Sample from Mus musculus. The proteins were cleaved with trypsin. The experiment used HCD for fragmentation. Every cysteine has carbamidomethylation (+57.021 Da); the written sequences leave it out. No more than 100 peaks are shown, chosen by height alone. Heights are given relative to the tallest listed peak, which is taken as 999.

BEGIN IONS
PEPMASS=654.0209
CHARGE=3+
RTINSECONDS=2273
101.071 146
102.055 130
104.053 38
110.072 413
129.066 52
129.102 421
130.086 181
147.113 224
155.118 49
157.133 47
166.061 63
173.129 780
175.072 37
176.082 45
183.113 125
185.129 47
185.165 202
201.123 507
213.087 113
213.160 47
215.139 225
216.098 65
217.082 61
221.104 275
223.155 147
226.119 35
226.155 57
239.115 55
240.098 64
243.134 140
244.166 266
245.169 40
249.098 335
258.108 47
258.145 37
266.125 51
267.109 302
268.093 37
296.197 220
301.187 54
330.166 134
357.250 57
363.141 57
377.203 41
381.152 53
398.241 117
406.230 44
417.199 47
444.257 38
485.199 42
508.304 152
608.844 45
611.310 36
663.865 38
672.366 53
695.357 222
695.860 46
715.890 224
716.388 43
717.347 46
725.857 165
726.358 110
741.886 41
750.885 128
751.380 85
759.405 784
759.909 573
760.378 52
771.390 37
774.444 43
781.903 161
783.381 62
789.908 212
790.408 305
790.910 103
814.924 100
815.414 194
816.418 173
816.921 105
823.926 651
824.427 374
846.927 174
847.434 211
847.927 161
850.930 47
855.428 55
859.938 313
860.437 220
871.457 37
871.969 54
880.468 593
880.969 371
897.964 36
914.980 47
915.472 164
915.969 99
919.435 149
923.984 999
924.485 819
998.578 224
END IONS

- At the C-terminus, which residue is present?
  It is lysine (K).

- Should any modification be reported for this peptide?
  Modifications to report: none.

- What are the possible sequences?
  ISLESSQAEPVRTRASTK, 99%

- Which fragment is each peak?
  101.07 (immonium Q), 102.06 (immonium E), 129.10 (y1-H2O), 130.09 (y1-NH3), 147.11 (y1), 173.13 (a2), 175.07 (internal SS), 183.11 (b2-H2O), 201.12 (b2), 215.14 (internal LE-CO), 216.10 (internal SQ), 217.08 (internal ES), 243.13 (internal LE), 296.20 (b3-H2O), 330.17 (internal SLE), 406.23 (y4), 417.20 (internal SLES), 508.30 (y9++), 663.87 (y12-NH3++), 672.37 (y12++), 715.89 (y13++), 716.39 (y13++ isotope), 750.89 (y14-NH3++), 759.41 (y14++), 759.91 (y14++ isotope), 814.92 (y15-H2O++), 815.41 (y15-NH3++), 823.93 (y15++), 824.43 (y15++ isotope), 871.46 (y16-H2O++), 880.47 (y16++), 880.97 (y16++ isotope), 914.98 (y17-H2O++), 915.47 (y17-NH3++), 915.97 (y17-NH3++ isotope), 923.98 (y17++), 924.49 (y17++ isotope), 998.58 (y9-NH3)